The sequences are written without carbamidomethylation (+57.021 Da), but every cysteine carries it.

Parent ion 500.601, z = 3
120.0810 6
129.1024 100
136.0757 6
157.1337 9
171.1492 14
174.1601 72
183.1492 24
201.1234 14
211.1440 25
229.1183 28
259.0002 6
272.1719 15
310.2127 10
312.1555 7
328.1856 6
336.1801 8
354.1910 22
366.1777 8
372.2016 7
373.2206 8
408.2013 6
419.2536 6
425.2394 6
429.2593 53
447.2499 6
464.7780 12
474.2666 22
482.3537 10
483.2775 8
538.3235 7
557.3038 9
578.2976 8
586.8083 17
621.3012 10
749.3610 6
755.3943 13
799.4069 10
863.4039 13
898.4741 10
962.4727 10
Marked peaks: {"a2": 201.1234, "b2": 229.1183, "y2": 272.1719, "internal VPL": 310.2127, "internal DVP": 312.1555, "b3": 328.1856, "y6-H2O++": 366.1777, "y3": 373.2206, "b4": 425.2394, "y4": 474.2666, "b5": 538.3235, "y5-CH4SO": 557.3038, "y10-NH3++": 578.2976, "y10++": 586.8083, "y5": 621.3012, "y6": 749.3610, "y7-CH4SO": 799.4069, "y7": 863.4039, "y8-CH4SO": 898.4741, "y8": 962.4727}
Plausible peptides: {"LDVPLVNQM[Oxidation]TTPR": "99%"}
PTMs: oxidation on M9
Elemental formula: C64H110N18O21S
Calculated monoisotopic mass: 1498.7814 Da
Share of listed intensity explained: 35%
Backbone bonds with an ion: 10 of 12

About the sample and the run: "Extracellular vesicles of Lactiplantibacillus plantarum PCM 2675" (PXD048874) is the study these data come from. Enzymatic digestion was performed using trypsin. The peptides were measured on Q Exactive HF.